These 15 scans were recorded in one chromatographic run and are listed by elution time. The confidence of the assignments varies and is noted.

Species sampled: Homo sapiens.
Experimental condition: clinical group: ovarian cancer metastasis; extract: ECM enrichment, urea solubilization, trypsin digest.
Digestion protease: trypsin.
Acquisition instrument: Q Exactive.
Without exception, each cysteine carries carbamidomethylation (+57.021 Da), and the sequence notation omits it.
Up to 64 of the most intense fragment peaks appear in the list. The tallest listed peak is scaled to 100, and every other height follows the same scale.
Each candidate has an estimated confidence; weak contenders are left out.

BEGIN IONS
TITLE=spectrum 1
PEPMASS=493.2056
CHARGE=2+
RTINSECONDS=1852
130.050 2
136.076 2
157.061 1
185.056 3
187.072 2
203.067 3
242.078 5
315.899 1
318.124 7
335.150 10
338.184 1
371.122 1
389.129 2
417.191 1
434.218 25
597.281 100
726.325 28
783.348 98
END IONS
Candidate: DSGEYVCR
Posterior probability: 99%
Alternatives: nothing close
Labelled peaks: imm. Y = 136.08, b2-H2O+ = 185.06, int GE = 187.07, b2+ = 203.07, b3-H2O+ = 242.08, y2-NH3+ = 318.12, y2+ = 335.15, b4-H2O+ = 371.12, b4+ = 389.13, y3-NH3+ = 417.19, y3+ = 434.22, y4+ = 597.28, y5+ = 726.33, y6+ = 783.35

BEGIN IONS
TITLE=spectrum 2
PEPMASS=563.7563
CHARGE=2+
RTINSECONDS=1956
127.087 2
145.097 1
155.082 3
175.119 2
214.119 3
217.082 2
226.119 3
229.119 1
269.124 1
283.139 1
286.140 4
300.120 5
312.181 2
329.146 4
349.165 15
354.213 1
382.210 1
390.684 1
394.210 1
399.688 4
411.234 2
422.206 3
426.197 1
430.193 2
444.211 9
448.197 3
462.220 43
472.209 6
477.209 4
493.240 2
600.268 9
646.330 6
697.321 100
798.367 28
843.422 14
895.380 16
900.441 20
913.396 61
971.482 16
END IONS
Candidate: [+43.0058]-GIDTPQCHR
Posterior probability: 85%
Alternatives: other (15%)
Labelled peaks: y1+ = 175.12, b2+ = 214.12, int DT = 217.08, int PQ = 226.12, int ID = 229.12, y2+ = 312.18, b3+ = 329.15, y5++ = 349.17, y6-H2O++ = 390.68, y6++ = 399.69, b4+ = 430.19, y7-H2O++ = 448.20, y3+ = 472.21, y4+ = 600.27, y5+ = 697.32, y6+ = 798.37, y7-H2O+ = 895.38, y7+ = 913.40

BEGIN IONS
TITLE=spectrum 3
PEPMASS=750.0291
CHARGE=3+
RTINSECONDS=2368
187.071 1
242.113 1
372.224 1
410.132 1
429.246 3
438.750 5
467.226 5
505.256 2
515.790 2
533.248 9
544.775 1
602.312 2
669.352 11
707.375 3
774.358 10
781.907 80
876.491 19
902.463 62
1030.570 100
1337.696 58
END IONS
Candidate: GENGSP[+15.9949]GAPGAP[+15.9949]GHPGPPGPVGPAGK
Posterior probability: 35%
Alternatives: other (65%)
Labelled peaks: b2+ = 187.07, int P[+15.9949]GA = 242.11, y4+ = 372.22, y5+ = 429.25, y10++ = 438.75, int P[+15.9949]GAPGA = 467.23, y12++ = 515.79, int PGAP[+15.9949]GH = 533.25, y15++ = 669.35, y18++ = 781.91, y10+ = 876.49, y21++ = 902.46, y12+ = 1030.57, y15+ = 1337.70

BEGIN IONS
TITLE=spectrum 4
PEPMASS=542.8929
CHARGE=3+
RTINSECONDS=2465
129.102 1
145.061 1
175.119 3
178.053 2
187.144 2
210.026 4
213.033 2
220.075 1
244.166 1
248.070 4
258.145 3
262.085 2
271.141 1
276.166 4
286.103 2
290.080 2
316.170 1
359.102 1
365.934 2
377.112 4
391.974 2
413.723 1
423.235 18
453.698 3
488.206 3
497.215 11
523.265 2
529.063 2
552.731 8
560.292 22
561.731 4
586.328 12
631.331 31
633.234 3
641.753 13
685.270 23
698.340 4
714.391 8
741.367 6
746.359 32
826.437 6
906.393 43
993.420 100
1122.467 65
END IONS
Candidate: SGLSCESCDAHFTR
Posterior probability: 99%
Alternatives: nothing close
Labelled peaks: b2+ = 145.06, y1+ = 175.12, int SC-CO = 220.08, int SC = 248.07, b3+ = 258.15, int CE-CO = 262.09, y2+ = 276.17, int CE = 290.08, y5++ = 316.17, int SCE-H2O = 359.10, int SCE = 377.11, y3+ = 423.24, y7++ = 453.70, y8-H2O++ = 488.21, y8++ = 497.22, y9-H2O++ = 552.73, y4+ = 560.29, y9++ = 561.73, y5+ = 631.33, y10-NH3++ = 633.23, y10++ = 641.75, y11++ = 685.27, y6+ = 746.36, y7+ = 906.39, y8+ = 993.42, y9+ = 1122.47

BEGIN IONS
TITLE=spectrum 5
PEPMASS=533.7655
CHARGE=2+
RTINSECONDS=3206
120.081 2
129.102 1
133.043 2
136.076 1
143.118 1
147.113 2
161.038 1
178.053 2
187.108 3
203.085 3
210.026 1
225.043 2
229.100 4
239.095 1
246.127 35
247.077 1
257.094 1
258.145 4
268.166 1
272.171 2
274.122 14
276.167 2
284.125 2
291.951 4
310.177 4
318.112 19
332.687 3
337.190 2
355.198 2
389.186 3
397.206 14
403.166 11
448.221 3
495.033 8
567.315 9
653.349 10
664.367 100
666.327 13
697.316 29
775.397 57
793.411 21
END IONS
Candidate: CLEPGISYK
Posterior probability: 99%
Alternatives: nothing close
Labelled peaks: y1-H2O+ = 129.10, a1+ = 133.04, imm. Y = 136.08, y1+ = 147.11, a2+ = 246.13, int GIS = 258.15, int PGI = 268.17, b2+ = 274.12, int EPG = 284.13, y2+ = 310.18, y6++ = 332.69, int PGIS = 355.20, y3+ = 397.21, b3+ = 403.17, y5+ = 567.32, y6+ = 664.37, y7-H2O+ = 775.40, y7+ = 793.41

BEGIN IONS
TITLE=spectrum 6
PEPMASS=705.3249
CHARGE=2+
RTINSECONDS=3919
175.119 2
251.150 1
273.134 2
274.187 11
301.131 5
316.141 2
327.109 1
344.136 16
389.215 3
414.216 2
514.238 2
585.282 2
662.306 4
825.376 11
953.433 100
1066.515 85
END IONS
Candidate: [+43.0058]-YHLGAYTGDDVR
Posterior probability: 85%
Alternatives: other (15%)
Labelled peaks: y1+ = 175.12, int HL = 251.15, y2+ = 274.19, a2+ = 316.14, b2+ = 344.14, y3+ = 389.22, b4+ = 514.24, b5+ = 585.28, y6+ = 662.31, y7+ = 825.38, y9+ = 953.43, y10+ = 1066.52

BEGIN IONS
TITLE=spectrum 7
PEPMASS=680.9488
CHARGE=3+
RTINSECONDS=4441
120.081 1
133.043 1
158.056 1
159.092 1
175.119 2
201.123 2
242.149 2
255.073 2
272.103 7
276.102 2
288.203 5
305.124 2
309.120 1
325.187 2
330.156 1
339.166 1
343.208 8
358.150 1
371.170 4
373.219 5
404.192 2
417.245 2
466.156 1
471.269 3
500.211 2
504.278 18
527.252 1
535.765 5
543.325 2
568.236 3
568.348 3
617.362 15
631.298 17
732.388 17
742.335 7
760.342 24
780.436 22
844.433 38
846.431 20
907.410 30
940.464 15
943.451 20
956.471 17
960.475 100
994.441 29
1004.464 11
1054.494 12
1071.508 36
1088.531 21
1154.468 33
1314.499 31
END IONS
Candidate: [+43.0058]-NNVEQVCCSFECQPAR
Posterior probability: 90%
Alternatives: nothing close
Labelled peaks: imm. F = 120.08, imm. C(cam) = 133.04, b1+ = 158.06, y1+ = 175.12, b2-NH3+ = 255.07, b2+ = 272.10, y3+ = 343.21, b3+ = 371.17, y4+ = 471.27, b4+ = 500.21, y5+ = 631.30, y6-H2O+ = 742.34, y6+ = 760.34, y7+ = 907.41, y8+ = 994.44, y9+ = 1154.47, y10+ = 1314.50

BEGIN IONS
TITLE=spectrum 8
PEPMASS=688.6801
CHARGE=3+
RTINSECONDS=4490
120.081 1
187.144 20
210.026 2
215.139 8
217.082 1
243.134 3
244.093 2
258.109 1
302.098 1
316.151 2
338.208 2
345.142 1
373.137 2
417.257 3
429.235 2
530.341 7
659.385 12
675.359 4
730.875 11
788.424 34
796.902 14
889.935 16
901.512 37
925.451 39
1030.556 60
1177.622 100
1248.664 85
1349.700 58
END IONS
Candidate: TLAGEN[+0.9840]QTAFEIEELNRK
Posterior probability: 55%
Alternatives: TLAGENQ[+0.9840]TAFEIEELNRK (45%)
The peaks do not settle the modification site.
Labelled peaks, assuming the first: imm. F = 120.08, a2+ = 187.14, b2+ = 215.14, int EI = 243.13, int N[+0.9840]Q = 244.09, int AGE = 258.11, int GEN[+0.9840] = 302.10, int N[+0.9840]QT = 345.14, int EN[+0.9840]Q = 373.14, y3+ = 417.26, y4+ = 530.34, y5+ = 659.39, y11++ = 675.36, y12-NH3++ = 730.88, y6+ = 788.42, y13++ = 796.90, y15++ = 889.94, y7+ = 901.51, y16++ = 925.45, y8+ = 1030.56, y9+ = 1177.62, y10+ = 1248.66, y11+ = 1349.70

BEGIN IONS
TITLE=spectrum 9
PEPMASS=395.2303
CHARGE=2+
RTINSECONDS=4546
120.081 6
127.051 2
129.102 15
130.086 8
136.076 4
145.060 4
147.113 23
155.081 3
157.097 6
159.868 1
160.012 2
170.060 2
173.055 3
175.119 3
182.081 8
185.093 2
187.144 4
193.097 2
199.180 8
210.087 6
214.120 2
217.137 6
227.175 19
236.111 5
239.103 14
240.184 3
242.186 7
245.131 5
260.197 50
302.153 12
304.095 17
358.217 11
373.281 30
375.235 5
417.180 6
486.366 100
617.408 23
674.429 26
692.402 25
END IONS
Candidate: DGMLLLK
Posterior probability: 99%
Alternatives: nothing close
Labelled peaks: y1-H2O+ = 129.10, y1-NH3+ = 130.09, a2+ = 145.06, y1+ = 147.11, b2+ = 173.06, int LL-CO = 199.18, int ML-CO = 217.14, int LL = 227.18, y2-H2O+ = 242.19, int ML = 245.13, y2+ = 260.20, int GML = 302.15, b3+ = 304.10, int MLL = 358.22, y3+ = 373.28, b4+ = 417.18, y4+ = 486.37, y5+ = 617.41, y6+ = 674.43

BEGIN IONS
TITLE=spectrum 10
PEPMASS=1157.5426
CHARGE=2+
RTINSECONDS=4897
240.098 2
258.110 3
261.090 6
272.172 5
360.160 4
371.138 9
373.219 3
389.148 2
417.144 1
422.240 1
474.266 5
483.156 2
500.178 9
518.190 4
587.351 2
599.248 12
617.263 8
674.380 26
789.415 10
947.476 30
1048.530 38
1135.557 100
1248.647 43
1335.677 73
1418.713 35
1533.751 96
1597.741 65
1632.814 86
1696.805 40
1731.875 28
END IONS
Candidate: EQMEVVN[+0.9840]M[+15.9949]SLSTSADSLTTPR selected as M+1
Posterior probability: 80%
Alternatives: EQMEVVNM[+15.9949]SLSTSADSLTTPR selected as M+2 (10%)
A deamidated peptide is hard to tell from a heavier isotope of the unmodified one.
Labelled peaks, assuming the first: b2-H2O+ = 240.10, b2+ = 258.11, int ME = 261.09, y2+ = 272.17, int MEV = 360.16, b3-H2O+ = 371.14, y3+ = 373.22, b3+ = 389.15, y4+ = 474.27, b4-H2O+ = 500.18, b4+ = 518.19, y5+ = 587.35, b5-H2O+ = 599.25, b5+ = 617.26, y6+ = 674.38, y7+ = 789.42, y9+ = 947.48, y10+ = 1048.53, y11+ = 1135.56, y12+ = 1248.65, y13+ = 1335.68, y14-CH4SO+ = 1418.71, y15+ = 1597.74, y16-CH4SO+ = 1632.81, y16+ = 1696.81, y17-CH4SO+ = 1731.88

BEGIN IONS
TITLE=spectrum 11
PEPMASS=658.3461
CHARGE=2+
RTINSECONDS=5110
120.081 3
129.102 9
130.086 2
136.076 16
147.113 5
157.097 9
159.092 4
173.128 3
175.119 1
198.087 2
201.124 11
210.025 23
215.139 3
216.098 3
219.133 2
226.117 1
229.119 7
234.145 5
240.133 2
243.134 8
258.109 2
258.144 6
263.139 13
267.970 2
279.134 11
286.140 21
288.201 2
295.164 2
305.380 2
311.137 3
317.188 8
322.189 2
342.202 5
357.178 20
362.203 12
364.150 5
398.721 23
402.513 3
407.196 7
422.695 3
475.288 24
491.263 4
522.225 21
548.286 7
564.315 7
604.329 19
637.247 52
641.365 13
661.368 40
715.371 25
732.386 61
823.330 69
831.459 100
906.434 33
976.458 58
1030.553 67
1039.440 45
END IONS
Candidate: [+43.0058]-LEAQVQELQSK
Posterior probability: 85%
Alternatives: other (15%)
Labelled peaks: a1+ = 129.10, y1-NH3+ = 130.09, y1+ = 147.11, b1+ = 157.10, int QS-H2O = 198.09, int EL-CO = 215.14, int QS = 216.10, y2+ = 234.15, int EL = 243.13, int QE = 258.11, a2+ = 258.14, b2+ = 286.14, b3+ = 357.18, y3+ = 362.20, y4+ = 475.29, y5+ = 604.33, y6+ = 732.39, y7+ = 831.46, y9+ = 1030.55

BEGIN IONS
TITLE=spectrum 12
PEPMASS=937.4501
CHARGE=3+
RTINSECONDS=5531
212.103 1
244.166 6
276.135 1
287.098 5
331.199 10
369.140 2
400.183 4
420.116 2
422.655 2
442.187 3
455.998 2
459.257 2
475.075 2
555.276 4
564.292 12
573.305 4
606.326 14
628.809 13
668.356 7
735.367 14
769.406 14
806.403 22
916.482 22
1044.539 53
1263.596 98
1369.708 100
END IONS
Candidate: LPTQN[+0.9840]ITFQTESSVAEQEAEFQSPK
Posterior probability: 60%
Alternatives: LPTQ[+0.9840]NITFQTESSVAEQEAEFQSPK (35%)
The peaks do not settle the modification site.
Labelled peaks, assuming the first: y2+ = 244.17, int FQ = 276.14, y3+ = 331.20, y4+ = 459.26, b5+ = 555.28, y5+ = 606.33, b6+ = 668.36, y6+ = 735.37, b7+ = 769.41, y7+ = 806.40, b8+ = 916.48, b9+ = 1044.54, y11+ = 1263.60

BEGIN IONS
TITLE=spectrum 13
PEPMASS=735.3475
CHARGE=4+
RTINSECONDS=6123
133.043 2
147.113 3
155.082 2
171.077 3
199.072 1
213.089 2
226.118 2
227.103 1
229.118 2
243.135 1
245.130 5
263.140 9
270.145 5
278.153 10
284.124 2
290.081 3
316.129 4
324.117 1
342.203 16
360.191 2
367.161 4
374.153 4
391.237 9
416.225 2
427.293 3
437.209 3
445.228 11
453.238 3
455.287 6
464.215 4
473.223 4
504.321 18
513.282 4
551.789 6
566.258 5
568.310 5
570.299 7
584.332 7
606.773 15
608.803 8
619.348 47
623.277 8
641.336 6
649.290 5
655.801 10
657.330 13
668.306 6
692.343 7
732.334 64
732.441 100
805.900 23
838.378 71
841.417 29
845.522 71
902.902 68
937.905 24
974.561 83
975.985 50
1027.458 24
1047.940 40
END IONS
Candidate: GPEGPQGPP[+15.9949]GHQGPPGPDECEILDIIMK
Posterior probability: 70%
Alternatives: other (30%)
Labelled peaks: imm. C(cam) = 133.04, y1+ = 147.11, b2+ = 155.08, int P[+15.9949]G = 171.08, int PD = 213.09, int PQ = 226.12, int PE = 227.10, int LD = 229.12, int EI = 243.14, int IM = 245.13, y2+ = 278.15, b3+ = 284.12, int EC = 290.08, int ILD = 342.20, int PGPD = 367.16, y3+ = 391.24, int ILDI = 455.29, int PPGPD = 464.22, y4+ = 504.32, b6+ = 566.26, b13++ = 606.77, y5+ = 619.35, b7+ = 623.28, b16++ = 732.33, b18++ = 838.38, y7+ = 845.52, b19++ = 902.90, y8+ = 974.56, b11+ = 1027.46

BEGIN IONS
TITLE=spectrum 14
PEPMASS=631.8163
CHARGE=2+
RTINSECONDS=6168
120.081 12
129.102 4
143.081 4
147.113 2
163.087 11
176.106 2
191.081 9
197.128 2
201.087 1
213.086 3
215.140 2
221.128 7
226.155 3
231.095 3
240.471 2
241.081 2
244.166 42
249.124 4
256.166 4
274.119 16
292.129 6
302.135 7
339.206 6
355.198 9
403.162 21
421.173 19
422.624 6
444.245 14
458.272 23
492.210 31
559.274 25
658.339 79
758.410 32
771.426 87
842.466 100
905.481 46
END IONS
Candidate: [+43.0058]-FTEAIVDAEPK
Posterior probability: 90%
Alternatives: nothing close
Labelled peaks: imm. F = 120.08, y1-H2O+ = 129.10, y1+ = 147.11, a1+ = 163.09, b1+ = 191.08, int EA = 201.09, y2-H2O+ = 226.16, y2+ = 244.17, b2-H2O+ = 274.12, b2+ = 292.13, int TEA = 302.14, y3-H2O+ = 355.20, b3-H2O+ = 403.16, b3+ = 421.17, y4+ = 444.25, b4+ = 492.21, y5+ = 559.27, y6+ = 658.34, y7+ = 771.43, y8+ = 842.47

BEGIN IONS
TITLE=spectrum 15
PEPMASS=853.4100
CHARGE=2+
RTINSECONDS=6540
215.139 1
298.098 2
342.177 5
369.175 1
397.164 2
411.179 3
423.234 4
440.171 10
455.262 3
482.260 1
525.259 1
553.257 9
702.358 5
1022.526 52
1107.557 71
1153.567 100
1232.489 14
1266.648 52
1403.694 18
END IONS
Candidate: [+43.0058]-VCHLMGINVTDFTR
Posterior probability: 35%
Alternatives: other (65%)
Labelled peaks: int CH = 298.10, int CHL = 411.18, y3+ = 423.23, b3+ = 440.17, b9-H2O++ = 525.26, b4+ = 553.26, y12++ = 702.36, y9+ = 1022.53, y10+ = 1153.57, y11+ = 1266.65